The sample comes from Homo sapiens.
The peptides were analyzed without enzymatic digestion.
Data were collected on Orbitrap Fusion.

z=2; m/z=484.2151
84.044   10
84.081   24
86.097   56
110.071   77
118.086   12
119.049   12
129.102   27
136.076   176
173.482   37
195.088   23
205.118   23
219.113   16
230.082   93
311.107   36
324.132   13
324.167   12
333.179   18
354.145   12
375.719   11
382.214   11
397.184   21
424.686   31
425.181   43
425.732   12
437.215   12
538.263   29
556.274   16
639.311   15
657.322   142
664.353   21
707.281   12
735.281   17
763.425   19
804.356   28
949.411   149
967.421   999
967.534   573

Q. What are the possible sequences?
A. {"YM(+15.99)TEGHLT": 0.99}

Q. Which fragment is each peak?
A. precursor at 967.421, immonium Y at 136.076, y6 at 657.322, immonium H at 110.071, immonium L/I at 86.097, internal TEGH at 425.181, b2 at 311.107, b7++ at 424.686, y5-H2O at 538.263, y7 at 804.356, b6 at 735.281, y5 at 556.274, y6-H2O at 639.311, internal EGH at 324.132, internal EGHL at 437.215, a6 at 707.281, immonium E-H2O at 84.044

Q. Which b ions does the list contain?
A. b2, b6 and b7.

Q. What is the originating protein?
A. Dual specificity tyrosine-phosphorylation-regulated kinase 1A (DYRK1A, Q13627), residues 731 to 738.